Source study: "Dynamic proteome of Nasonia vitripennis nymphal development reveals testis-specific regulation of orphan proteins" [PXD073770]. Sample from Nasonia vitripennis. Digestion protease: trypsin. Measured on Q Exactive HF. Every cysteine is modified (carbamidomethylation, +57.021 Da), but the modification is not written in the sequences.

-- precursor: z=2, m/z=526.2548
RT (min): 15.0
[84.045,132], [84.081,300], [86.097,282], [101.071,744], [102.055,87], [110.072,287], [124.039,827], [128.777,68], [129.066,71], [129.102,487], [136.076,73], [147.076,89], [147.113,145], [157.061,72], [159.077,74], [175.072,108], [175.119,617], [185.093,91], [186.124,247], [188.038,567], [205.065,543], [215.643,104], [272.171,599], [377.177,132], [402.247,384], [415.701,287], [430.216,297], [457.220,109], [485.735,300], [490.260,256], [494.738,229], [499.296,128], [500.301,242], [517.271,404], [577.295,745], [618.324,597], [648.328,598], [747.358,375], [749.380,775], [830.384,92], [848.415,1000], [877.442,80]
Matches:
1. SSQTASLSDR (almost certain, 99%)
Calculated mass: 1050.4942 Da
Mass error: +0.8 ppm
Matched intensity: 36%
Bonds covered: 7 of 9
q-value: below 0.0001
Source protein: Tumor suppressor candidate 3 (A0A7M7LME2)
Taxon: Nasonia vitripennis
Measured neutral mass: 1050.495 Da
Order not fixed by the main ion series: S8-D9
Ions assigned:
* 84.045 = Imm-Q-NH3
* 86.097 = Imm-L/I
* 101.071 = Imm-Q
* 147.076 = a2
* 157.061 = b2-H2O
* 175.072 = b2
* 175.119 = y1
* 377.177 = y3
* 430.216 = y8-H2O 2+
* 490.260 = y4
* 577.295 = y5
* 648.328 = y6
* 749.380 = y7
* 877.442 = y8
Probable co-eluting peptide: GM(+15.99)TETDLNR (2+, m/z 526.74): b2 205.065, y3 402.247, y4 517.271, y5 618.324, y7 848.415